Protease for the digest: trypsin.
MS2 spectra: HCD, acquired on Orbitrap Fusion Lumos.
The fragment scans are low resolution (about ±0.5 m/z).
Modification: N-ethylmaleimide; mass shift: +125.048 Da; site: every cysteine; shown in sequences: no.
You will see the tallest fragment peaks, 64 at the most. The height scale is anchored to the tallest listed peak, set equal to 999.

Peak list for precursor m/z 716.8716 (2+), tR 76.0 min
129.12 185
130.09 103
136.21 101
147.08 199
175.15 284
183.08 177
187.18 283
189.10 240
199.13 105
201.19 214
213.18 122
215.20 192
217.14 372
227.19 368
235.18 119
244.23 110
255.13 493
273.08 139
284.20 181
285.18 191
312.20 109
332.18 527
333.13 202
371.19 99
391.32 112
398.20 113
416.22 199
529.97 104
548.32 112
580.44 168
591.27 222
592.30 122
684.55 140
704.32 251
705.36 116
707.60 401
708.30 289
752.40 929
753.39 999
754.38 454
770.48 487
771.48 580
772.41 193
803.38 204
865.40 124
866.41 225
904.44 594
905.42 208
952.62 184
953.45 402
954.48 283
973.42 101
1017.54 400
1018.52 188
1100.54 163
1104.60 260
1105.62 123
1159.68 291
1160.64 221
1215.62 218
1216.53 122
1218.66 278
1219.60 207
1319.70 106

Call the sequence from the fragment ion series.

Charge 2+ and m/z 716.8716 put the neutral mass of the precursor at 1431.729 Da.

Reading from the C-terminal end, the y series starts at water plus a proton (19.018):
y1 147.08: +128.06 = K/Q
y ion 591.27: +444.19 = a gap that this step does not resolve
y ion 704.32: +113.05 = L/I
y ion 803.38: +99.06 = V
y ion 904.44: +101.06 = T
y ion 1017.54: +113.10 = L/I
y ion 1104.60: +87.06 = S
y ion 1218.66: +114.06 = N
y ion 1319.70: +101.04 = T
Final y -> MH+: 113.04 = L/I

Reading the b ions from the N-terminus, with a proton (1.007) as the start:
b2 215.20: +214.19 = a gap consistent with D + V, or L/I + T
b4 416.22: +201.02 = a gap consistent with N + S

Together the steps give LTNSLTVL[gap 444.19](K/Q), with each open stretch written as its mass. Any L could be I.

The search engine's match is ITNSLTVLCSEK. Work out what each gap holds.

The gap of 444.19 is C[Nethylmaleimide]SE, calculated 444.131.
The whole peptide comes to 1431.728 Da, against 1431.729 measured.

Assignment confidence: 0.99
Assignments: 129.12: y_1-H2O, 147.08: y_1, 187.18: a_2, 215.20: b_2, 312.20: b_3-NH3, 398.20: b_4-H2O, 416.22: b_4, 591.27: y_4, 704.32: y_5, 705.36: y_5 M+1, 707.60: precursor-H2O(2+), 803.38: y_6, 904.44: y_7, 905.42: y_7 M+1, 1017.54: y_8, 1018.52: y_8 M+1, 1104.60: y_9, 1105.62: y_9 M+1, 1218.66: y_10, 1219.60: y_10 M+1, 1319.70: y_11